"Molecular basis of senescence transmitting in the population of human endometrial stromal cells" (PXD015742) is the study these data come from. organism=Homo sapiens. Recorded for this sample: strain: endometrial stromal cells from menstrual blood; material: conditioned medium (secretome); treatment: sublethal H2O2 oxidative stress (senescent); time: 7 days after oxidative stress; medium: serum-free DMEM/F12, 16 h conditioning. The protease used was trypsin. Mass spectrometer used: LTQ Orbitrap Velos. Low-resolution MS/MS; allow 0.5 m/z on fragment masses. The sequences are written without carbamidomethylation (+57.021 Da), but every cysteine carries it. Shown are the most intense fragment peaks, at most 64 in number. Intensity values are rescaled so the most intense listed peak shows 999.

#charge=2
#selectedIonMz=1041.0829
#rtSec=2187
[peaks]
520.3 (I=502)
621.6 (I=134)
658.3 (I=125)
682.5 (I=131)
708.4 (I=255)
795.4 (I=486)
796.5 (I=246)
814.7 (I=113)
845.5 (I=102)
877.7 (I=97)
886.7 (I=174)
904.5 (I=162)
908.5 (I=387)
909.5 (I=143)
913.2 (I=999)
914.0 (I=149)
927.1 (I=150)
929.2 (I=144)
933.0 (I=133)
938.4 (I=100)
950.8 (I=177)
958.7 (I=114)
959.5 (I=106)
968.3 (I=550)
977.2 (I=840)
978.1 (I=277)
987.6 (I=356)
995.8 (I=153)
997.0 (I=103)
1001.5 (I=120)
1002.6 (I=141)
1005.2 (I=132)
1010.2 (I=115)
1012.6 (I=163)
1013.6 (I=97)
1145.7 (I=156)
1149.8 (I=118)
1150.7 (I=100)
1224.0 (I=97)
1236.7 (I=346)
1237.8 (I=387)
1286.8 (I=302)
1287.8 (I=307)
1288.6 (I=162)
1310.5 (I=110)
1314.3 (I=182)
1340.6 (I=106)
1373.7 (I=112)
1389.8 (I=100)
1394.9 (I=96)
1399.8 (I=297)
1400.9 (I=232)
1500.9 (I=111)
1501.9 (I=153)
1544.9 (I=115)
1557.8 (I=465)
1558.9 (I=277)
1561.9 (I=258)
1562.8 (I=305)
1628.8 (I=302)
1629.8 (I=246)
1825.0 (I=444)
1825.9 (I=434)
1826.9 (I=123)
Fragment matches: 520.3 [y4], 682.5 [b7], 708.4 [y6], 795.4 [y7], 796.5 [y7 M+1], 845.5 [b8], 886.7 [b17^2+], 908.5 [y8], 909.5 [y8 M+1], 913.2 [y17^2+], 968.3 [b18^2+ or y18-H2O^2+], 977.2 [y18^2+], 1145.7 [a11], 1149.8 [y10], 1150.7 [y10 M+1], 1236.7 [y11], 1286.8 [b12], 1287.8 [b12 M+1], 1373.7 [b13], 1399.8 [y12], 1400.9 [y12 M+1], 1500.9 [y13], 1544.9 [b15-NH3], 1557.8 [y14], 1558.9 [y14 M+1], 1561.9 [b15], 1562.8 [b15 M+1], 1628.8 [y15], 1629.8 [y15 M+1], 1825.0 [y17], 1825.9 [y17 M+1]
Candidates: {"KKPVAGTYSLQISSTPLYK": "very strong"}
Modifications: none
Formula: C96H157N23O28
Calculated monoisotopic mass: 2080.1568 Da
Intensity explained: 67%
From protein: Fibrillin-1 (FBN1, P35555)
Position in protein: 2820-2838
Neutral mass: 2080.151 Da